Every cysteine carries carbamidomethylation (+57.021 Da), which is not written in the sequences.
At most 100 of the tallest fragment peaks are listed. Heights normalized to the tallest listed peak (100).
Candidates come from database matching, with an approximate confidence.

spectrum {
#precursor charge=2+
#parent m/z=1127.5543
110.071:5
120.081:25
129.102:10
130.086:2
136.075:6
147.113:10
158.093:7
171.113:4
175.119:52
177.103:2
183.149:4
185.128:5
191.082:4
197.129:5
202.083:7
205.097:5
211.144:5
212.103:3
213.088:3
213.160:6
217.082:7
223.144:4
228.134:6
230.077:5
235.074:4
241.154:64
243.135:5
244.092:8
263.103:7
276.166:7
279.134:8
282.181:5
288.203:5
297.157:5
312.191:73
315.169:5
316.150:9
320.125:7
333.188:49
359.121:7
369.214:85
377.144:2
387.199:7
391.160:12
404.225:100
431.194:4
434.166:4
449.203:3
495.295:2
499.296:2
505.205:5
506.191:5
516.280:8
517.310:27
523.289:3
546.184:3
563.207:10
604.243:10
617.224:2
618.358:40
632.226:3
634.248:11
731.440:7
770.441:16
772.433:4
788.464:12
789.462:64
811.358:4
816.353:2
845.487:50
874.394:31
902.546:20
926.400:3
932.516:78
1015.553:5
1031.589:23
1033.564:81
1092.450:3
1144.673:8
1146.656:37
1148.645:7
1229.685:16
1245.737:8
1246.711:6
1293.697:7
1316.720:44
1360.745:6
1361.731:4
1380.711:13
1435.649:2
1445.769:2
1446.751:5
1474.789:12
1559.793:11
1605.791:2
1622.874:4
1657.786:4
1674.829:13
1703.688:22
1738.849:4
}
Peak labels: 175.119 -> y1+, 276.166 -> y2+, 333.188 -> y3+, 404.225 -> y4+, 517.310 -> y5+, 618.358 -> y6+, 731.440 -> y7+, 788.464 -> y8+, 845.487 -> y9+, 932.516 -> y10+, 1033.564 -> y11+, 1146.656 -> y12+, 1380.711 -> y14+, 241.154 -> b2+, 312.191 -> b3+, 369.214 -> b4+, 516.280 -> b5+, 874.394 -> b8+, 158.093 -> y1-NH3+, 387.199 -> y4-NH3+, 499.296 -> y5-H2O+, 1015.553 -> y11-H2O+, 1229.685 -> y13-CH4SO+, 1316.720 -> y14-CH4SO+, 1445.769 -> y15-CH4SO+, 1559.793 -> y16-CH4SO+, 1605.791 -> y16-H2O+, 1674.829 -> y17-CH4SO+, 223.144 -> b2-H2O+, 213.160 -> a2+, 171.113 -> internal VA, 177.103 -> internal GF-CO, 185.128 -> internal IA, 202.083 -> internal SGG, 205.097 -> internal GF, 217.082 -> internal ES, 228.134 -> internal VAG, 230.077 -> internal DN, 235.074 -> internal SM(ox), 244.092 -> internal NE, 263.103 -> internal FD, 315.169 -> internal SGGL, 320.125 -> internal GFD, 359.121 -> internal DNE, 377.144 -> internal FDN, 391.160 -> internal AGFD, 434.166 -> internal GFDN, 449.203 -> internal SM(ox)LT, 506.191 -> internal FDNE, 120.081 -> immonium F
Best hit: (fo)-IVAGFDNESM(ox)LTSGGLTIAGTR
Assignment confidence: very likely, 90%
PTMs: formylation on the N-terminus and oxidation on M10
Theoretical neutral mass: 2253.0947 Da
Mass error: -0.3 ppm
Taxon: Spodoptera frugiperda
Precursor neutral mass: 2253.094 Da
Order taken from the database: I1-V2, D6-E8, S9-M10

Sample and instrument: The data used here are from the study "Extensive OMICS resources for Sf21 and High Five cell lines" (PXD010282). The study covers Spodoptera frugiperda and Trichoplusia ni. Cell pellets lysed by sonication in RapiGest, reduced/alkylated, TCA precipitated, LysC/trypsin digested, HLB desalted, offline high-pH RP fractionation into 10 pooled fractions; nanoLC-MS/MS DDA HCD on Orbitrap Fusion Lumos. Sample conditions: strain: Sf21; material: cells; extract: tryptic peptides, high pH reversed-phase prefractionated; method: MaxQuant Andromeda peak list, HCD FTMS. The digestion used trypsin. Where isotope peaks gave a fragment's charge, it was converted to its singly charged m/z.